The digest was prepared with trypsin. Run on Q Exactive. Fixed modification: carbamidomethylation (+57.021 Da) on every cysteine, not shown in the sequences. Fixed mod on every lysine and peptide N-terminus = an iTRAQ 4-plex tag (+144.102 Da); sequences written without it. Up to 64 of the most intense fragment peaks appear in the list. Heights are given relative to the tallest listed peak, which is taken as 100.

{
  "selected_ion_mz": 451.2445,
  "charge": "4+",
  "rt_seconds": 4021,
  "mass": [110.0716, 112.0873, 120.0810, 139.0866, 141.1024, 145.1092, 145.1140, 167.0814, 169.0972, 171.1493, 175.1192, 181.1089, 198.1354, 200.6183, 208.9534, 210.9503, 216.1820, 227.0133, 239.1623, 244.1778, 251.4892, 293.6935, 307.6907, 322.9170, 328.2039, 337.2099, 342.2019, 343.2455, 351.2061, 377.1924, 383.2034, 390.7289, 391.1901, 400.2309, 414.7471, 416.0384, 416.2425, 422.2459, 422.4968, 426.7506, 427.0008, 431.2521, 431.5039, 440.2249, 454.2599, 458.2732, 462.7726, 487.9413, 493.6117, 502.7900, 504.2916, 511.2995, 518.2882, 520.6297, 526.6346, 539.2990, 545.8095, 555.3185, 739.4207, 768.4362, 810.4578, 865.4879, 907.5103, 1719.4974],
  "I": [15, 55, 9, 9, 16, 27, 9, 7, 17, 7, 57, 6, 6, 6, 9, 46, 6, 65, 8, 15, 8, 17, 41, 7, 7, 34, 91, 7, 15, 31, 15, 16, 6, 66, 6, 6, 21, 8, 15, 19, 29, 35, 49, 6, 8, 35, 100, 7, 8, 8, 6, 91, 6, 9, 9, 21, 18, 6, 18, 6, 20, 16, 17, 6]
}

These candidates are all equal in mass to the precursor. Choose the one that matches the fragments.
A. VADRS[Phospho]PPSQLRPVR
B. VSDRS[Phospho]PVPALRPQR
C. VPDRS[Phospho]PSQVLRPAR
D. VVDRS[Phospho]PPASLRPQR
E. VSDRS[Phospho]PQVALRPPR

The answer is VVDRS[Phospho]PPASLRPQR, option D.

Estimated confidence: very strong, 99%
Fragment assignments:
- 112.09: imm. R-17
- 141.10: int(PA-28)
- 145.11: whole tag
- 169.10: int(PA)
- 175.12: y1
- 200.62: y3^2
- 216.18: a1
- 244.18: b1
- 307.69: b4^2
- 342.20: b5-98^2
- 343.25: b2
- 383.20: y3-17
- 390.73: b6-98^2
- 391.19: b5^2
- 400.23: y3
- 426.75: parent-98^4
- 427.00: parent-98^4 iso1
- 454.26: y8-17^2
- 458.27: b3
- 462.77: y8^2
- 502.79: y9-17^2
- 511.30: y9^2
- 518.29: b9-98^2
- 545.81: y10-98^2
- 739.42: y6-17
- 810.46: y7-17
- 907.51: y8-17